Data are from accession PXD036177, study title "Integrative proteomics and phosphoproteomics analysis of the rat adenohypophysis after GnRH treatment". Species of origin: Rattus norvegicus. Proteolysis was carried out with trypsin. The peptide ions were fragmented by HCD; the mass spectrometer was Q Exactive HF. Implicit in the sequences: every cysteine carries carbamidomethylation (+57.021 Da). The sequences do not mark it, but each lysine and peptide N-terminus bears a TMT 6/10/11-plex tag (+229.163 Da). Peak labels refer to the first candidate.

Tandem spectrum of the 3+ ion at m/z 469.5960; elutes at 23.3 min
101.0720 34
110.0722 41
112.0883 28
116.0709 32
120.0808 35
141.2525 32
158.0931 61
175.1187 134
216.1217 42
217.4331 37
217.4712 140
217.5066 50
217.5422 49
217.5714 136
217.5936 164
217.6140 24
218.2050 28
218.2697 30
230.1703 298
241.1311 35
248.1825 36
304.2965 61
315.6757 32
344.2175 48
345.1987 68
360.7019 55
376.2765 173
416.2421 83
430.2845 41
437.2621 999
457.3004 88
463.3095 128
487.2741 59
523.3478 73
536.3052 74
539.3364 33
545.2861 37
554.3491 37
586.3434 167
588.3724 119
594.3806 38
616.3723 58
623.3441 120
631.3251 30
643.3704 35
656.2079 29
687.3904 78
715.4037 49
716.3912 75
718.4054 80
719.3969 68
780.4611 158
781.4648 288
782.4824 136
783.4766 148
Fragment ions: [(376.2765, "y1 +K"), (536.3052, "y2 +C"), (623.3441, "y3 +S"), (360.7019, "y4 2+ +P"), (344.2175, "b1 +N"), (457.3004, "b2 +L"), (586.3434, "b3 +E"), (687.3904, "b4 +T"), (230.1703, "tag ion")]
Leading candidate: NLETPSCK
Estimated confidence: 0.99
Next best: n/a
Chemical formula: C54[13C]8H105N13[15N]2O19S | Theoretical neutral mass: 1405.7641 Da | Share of listed intensity explained: 21% | Backbone bonds with an ion: 7 of 7 | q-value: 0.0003 | Protein match: Adenylate kinase 2, mitochondrial (Ak2, P29410) | Position in protein: 86-93 | Measured neutral mass: 1405.766 Da